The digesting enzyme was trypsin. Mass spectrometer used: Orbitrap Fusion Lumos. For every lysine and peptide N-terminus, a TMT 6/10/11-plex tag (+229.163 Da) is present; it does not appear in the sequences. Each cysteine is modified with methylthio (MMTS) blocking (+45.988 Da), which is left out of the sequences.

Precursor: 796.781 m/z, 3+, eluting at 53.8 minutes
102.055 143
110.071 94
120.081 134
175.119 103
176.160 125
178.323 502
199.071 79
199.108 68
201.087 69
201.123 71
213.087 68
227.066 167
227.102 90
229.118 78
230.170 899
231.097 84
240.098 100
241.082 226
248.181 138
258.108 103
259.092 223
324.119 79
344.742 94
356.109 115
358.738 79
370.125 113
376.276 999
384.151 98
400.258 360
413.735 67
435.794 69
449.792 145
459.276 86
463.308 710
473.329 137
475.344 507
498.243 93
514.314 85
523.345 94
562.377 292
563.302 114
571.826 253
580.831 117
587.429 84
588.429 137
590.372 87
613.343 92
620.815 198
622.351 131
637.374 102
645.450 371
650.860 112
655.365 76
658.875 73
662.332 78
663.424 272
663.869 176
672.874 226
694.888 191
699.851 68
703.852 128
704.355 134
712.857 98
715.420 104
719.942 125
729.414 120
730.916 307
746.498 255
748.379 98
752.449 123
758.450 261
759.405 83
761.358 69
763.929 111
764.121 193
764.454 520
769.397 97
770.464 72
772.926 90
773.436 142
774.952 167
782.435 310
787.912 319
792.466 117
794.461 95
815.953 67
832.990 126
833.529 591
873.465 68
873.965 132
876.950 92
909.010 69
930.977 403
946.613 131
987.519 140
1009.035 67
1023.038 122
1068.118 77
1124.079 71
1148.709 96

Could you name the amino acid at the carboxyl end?
That is lysine (K).

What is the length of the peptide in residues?
Residue count: 15.

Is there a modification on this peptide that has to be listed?
Yes. Reportable: phosphorylation on T3.

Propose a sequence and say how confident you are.
KET[Phospho]VEDTTISTGLVK
Confidence: very high

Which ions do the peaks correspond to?
y(1) +K = 376.276 | y(2) +V = 475.344 | y(3) +L = 588.429 | y(4) +G = 645.450 | y(5) +T = 746.498 | y(6) +S = 833.529 | y(7) +I = 946.613 | y(9) +TT = 1148.709 | b(1) +K = 587.429 | b(2)(2+) +E = 358.738 | b(5)(2+) +T[Phospho]VE = 563.302 | b(6)(2+) +D = 620.815 | b(3)-H3PO4(2+) = 400.258 | b(4)-H3PO4(2+) = 449.792 | b(5)-H3PO4(2+) = 514.314 | b(6)-H3PO4(2+) = 571.826 | b(7)-H3PO4(2+) = 622.351 | b(7)-H2O(2+) = 662.332 | b(8)-H3PO4(2+) = 672.874 | b(8)-H2O(2+) = 712.857 | b(9)-H3PO4(2+) = 729.414 | b(9)-H2O(2+) = 769.397 | b(10)-H3PO4(2+) = 772.926 | precursor-H3PO4(3+) = 764.121 | E immonium = 102.055 | cleaved tag = 230.170 | precursor-H3PO4(3+) iso1 = 764.454

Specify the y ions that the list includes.
y1, y2, y3, y4, y5, y6, y7 and y9.

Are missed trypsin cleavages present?
The number of missed sites is 1: after K1.

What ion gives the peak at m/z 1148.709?
The signal at m/z 1148.709 corresponds to y(9), namely the last 9 residues (TTISTGLVK), charge 1+.

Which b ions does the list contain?
b1, b2, b5 and b6.